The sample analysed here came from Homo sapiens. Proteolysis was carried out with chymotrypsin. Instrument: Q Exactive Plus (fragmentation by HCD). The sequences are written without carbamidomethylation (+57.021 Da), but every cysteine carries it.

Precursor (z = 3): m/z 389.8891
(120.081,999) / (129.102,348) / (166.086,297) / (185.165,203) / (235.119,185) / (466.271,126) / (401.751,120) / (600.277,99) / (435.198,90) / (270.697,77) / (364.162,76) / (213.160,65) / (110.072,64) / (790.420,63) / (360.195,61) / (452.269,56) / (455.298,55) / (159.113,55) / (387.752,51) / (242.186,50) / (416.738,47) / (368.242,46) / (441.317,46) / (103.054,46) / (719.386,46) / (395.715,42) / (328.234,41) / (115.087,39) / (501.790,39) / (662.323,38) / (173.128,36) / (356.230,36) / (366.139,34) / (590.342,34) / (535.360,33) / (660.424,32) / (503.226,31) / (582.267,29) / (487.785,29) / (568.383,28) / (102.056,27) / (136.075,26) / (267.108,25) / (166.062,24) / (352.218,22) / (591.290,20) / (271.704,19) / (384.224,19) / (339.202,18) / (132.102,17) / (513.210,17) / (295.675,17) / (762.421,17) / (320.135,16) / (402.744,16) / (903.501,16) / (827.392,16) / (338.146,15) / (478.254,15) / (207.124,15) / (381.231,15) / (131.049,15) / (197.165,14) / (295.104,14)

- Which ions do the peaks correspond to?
  166.086 y1, 503.226 y4, 600.277 y5, 478.254 y8++, 213.160 b2, 455.298 b4, 568.383 b5, 401.751 b7++, 466.271 b8++, 501.790 b9++, 582.267 y5-H2O, 185.165 a2, 207.124 int. PH-CO, 235.119 int. PH, 242.186 int. LK, 267.108 int. HE, 320.135 int. HEA-H2O, 338.146 int. HEA, 356.230 int. LKN, 364.162 int. PHE, 435.198 int. PHEA, 102.056 imm E, 110.072 imm H, 120.081 imm F

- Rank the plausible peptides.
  {"VLKNIPHEAF": "99%"}

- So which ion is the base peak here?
  That peak, m/z 120.081, is imm F: the immonium ion of phenylalanine.

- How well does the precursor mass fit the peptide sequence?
  Calculation gives m/z 389.8889, hence an error of +0.6 ppm.